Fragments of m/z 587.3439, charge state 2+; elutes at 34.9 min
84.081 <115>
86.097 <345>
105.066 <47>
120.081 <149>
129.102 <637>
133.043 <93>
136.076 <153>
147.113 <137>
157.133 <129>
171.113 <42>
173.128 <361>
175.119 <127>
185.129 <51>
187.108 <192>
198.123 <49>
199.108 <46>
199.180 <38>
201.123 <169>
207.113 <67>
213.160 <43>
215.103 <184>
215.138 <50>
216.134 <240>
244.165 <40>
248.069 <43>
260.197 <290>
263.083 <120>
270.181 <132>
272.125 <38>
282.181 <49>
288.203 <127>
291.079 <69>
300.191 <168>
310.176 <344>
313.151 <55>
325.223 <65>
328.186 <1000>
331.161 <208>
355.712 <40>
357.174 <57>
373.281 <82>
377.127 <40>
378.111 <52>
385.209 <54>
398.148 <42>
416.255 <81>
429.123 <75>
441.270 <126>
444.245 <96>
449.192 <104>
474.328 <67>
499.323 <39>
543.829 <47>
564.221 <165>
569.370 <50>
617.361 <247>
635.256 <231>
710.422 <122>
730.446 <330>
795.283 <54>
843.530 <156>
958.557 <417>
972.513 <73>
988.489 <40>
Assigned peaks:
ion	m/z
y1 +R	175.119
y2 +I	288.203
y5 +SIE	617.361
y6 +L	730.446
y7 +I	843.530
y8 +D	958.557
y9++ +K	543.829
b2 +SK	216.134
b3 +D	331.161
b4 +I	444.245
b2-H2O	198.123
b2-NH3	199.108
b3-H2O	313.151
imm. K-NH3	84.081
imm. L/I	86.097
Match: SKDILSIEIR
Assignment confidence: confident
Modified residues: none; Molecular formula: C51H92N14O17; Monoisotopic mass: 1172.6765 Da; Error: -2.8 ppm; Bonds covered: 7 of 9; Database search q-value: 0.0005; Protein match: Calcyclin-binding protein (PSYICH_LOCUS6473, A0A9P0CZI3); Location: 26-35; Observed mass: 1172.673 Da; Stretches of unproven order: S6-E8

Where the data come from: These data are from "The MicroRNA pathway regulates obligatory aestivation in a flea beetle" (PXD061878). organism=Psylliodes chrysocephalus. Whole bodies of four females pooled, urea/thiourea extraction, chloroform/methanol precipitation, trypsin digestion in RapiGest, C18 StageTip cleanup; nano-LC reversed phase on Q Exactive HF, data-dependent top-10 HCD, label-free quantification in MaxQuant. Experimental condition: material: whole body, adult females (pool of 4). Digestion was done with trypsin. Fragmentation was done with HCD.